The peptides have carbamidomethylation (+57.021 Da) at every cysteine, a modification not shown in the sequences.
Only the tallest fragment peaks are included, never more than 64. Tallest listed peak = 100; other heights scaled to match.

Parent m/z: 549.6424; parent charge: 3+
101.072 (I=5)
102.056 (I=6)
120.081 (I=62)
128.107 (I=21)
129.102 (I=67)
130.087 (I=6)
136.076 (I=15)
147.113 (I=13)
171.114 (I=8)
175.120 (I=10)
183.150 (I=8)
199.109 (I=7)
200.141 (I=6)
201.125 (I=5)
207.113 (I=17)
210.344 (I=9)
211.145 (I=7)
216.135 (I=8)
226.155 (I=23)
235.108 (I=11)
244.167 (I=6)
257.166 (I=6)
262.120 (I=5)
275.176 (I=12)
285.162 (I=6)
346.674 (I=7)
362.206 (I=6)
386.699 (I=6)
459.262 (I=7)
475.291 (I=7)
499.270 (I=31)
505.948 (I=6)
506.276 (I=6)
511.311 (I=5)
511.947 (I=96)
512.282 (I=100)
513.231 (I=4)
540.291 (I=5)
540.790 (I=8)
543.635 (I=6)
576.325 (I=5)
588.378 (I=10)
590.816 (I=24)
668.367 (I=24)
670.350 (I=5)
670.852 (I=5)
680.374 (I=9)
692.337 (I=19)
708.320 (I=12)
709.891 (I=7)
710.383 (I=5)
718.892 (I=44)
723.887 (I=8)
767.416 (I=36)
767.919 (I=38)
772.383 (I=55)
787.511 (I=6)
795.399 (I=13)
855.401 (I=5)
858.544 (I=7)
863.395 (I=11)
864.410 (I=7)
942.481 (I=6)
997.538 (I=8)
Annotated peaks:
ion	m/z
y1 +K	147.113
y3 +NT	362.206
y4 +I	475.291
y5 +I	588.378
y7 +AK	787.511
y8 +A	858.544
y9++ +Y	511.311
y12++ +GQE	668.367
y13++ +T	718.892
y14++ +P	767.416
y14+++	511.947
b2 +IP	211.145
y1-H2O	129.102
y1-NH3	130.087
y13-H2O++	709.891
y13-NH3++	710.383
a2	183.150
parent-H2O+++	543.635
int(PTGQE)	513.231
imm. Q	101.072
imm. E	102.056
imm. Y	136.076
y14+++ isotope	512.282
y14++ isotope	767.919
Ranking:
- IPTGQEYAAKIINTK: very strong, 99%
Modifications: none; Elemental formula: C74H123N19O23; Monoisotopic mass: 1645.9039 Da; Explained intensity: 52%; Backbone bonds with an ion: 10 of 14; Organism: Homo sapiens; Precursor neutral mass: 1645.905 Da; Order not fixed by the main ion series: G4-E6, A9-K10, N13-T14

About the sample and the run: The sample comes from Homo sapiens. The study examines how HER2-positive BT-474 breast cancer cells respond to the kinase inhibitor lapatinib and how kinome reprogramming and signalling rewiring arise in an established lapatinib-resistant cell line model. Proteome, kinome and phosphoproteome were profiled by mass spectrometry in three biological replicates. The digest was prepared with trypsin. The spectra were recorded with HCD fragmentation.